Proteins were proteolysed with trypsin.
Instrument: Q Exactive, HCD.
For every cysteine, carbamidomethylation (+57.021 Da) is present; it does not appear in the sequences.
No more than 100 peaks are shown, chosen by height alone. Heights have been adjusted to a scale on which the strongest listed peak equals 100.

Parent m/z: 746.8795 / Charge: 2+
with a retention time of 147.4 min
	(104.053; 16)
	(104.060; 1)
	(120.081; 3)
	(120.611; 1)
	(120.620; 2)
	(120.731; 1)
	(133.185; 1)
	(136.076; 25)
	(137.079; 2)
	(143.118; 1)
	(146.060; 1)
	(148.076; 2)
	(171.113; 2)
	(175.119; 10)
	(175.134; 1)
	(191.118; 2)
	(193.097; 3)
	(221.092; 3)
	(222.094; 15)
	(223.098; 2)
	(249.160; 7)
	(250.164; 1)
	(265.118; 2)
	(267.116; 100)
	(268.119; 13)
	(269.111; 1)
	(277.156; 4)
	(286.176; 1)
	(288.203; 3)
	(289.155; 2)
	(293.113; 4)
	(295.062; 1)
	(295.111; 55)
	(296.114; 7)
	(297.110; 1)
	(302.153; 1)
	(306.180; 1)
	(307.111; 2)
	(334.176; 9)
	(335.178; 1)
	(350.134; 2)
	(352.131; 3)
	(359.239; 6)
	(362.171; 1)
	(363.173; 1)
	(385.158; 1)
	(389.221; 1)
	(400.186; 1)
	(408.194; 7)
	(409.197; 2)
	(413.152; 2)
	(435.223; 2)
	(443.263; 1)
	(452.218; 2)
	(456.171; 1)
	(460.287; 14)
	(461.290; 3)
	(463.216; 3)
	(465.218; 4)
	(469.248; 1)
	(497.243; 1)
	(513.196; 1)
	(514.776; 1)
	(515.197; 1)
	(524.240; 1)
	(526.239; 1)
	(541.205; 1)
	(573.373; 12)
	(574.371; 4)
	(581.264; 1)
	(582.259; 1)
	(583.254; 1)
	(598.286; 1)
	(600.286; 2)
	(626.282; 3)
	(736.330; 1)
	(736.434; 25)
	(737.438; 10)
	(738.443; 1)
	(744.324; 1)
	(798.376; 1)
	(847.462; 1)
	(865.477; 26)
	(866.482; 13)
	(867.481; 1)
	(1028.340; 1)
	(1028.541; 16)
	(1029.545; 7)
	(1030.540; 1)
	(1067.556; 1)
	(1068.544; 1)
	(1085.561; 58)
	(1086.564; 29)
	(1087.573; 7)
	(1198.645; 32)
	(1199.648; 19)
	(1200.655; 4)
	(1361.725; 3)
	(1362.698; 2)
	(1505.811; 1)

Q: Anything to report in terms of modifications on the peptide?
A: Negative.

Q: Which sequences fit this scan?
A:
1. MYLGYEYITAIR [secure, 99%]

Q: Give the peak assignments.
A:
* 267.116 = a2
* 1085.561 = y9
* 295.111 = b2
* 1198.645 = y10
* 1086.564 = y9 isotope
* 865.477 = y7
* 736.434 = y6
* 136.076 = immonium Y
* 1199.648 = y10 isotope
* 104.053 = immonium M
* 1028.541 = y8
* 460.287 = y4
* 866.482 = y7 isotope
* 268.119 = a2 isotope
* 573.373 = y5
* 737.438 = y6 isotope
* 175.119 = y1
* 334.176 = int YLG
* 1087.573 = y9 2nd isotope
* 296.114 = b2 isotope
* 1029.545 = y8 isotope
* 408.194 = b3
* 249.160 = int YL-CO
* 359.239 = y3
* 1200.655 = y10 2nd isotope
* 277.156 = int YL
* 465.218 = b4
* 574.371 = y5 isotope
* 293.113 = int YE
* 288.203 = y2
* 221.092 = int GY
* 463.216 = int LGYE
* 461.290 = y4 isotope
* 193.097 = int GY-CO
* 171.113 = int LG
* 265.118 = int YE-CO
* 350.134 = int GYE
* 409.197 = b3 isotope
* 137.079 = immonium Y isotope
* 867.481 = y7 2nd isotope
* 335.178 = int YLG isotope
* 1068.544 = y9-NH3
* 847.462 = y7-H2O
* 738.443 = y6 2nd isotope
* 1030.540 = y8 2nd isotope
* 443.263 = y4-NH3
* 513.196 = int GYEY
* 497.243 = int YLGY
* 250.164 = int YL-CO isotope
* 286.176 = int ITA
* 143.118 = int LG-CO
* 1067.556 = y9-H2O
* 514.776 = y8 2+